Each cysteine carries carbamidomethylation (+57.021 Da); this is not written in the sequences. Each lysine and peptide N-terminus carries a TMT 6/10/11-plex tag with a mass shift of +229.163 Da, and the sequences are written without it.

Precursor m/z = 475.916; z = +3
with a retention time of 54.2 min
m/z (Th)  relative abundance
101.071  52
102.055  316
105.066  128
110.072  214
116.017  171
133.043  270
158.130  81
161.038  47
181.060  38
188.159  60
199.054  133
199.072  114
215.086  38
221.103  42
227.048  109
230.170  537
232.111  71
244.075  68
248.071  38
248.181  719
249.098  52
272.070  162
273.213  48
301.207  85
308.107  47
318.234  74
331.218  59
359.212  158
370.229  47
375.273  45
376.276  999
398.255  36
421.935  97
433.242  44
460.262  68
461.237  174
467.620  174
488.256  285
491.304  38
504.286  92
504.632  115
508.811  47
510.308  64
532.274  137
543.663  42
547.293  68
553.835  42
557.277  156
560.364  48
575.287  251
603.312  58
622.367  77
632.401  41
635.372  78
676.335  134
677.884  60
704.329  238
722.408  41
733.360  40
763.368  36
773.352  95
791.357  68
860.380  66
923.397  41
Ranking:
1. EESESCVK (very high, 99%)
Modifications: only the fixed ones | Theoretical neutral mass: 1424.7223 Da | Intensity explained: 48% | Organism: Canis lupus | Observed mass: 1424.726 Da | Order not shown by the fragments: C6-V7
Marked peaks: imm E = 102.055, imm C(cam) = 133.043, whole tag = 230.170, a1 = 331.218, b1 = 359.212, y1 = 376.276, a2 = 460.262, b2 = 488.256, a3 = 547.293, b3-H2O = 557.277, b3 = 575.287, y3 = 635.372, a4 = 676.335, b4 = 704.329, y4 = 722.408, a5 = 763.368, b5-H2O = 773.352, b5 = 791.357

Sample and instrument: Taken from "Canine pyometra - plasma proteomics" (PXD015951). The biological source of the sample is Canis lupus familiaris. Sample details: material: blood plasma. The protease here was trypsin. The mass spectrometer used for acquisition was Q Exactive Plus.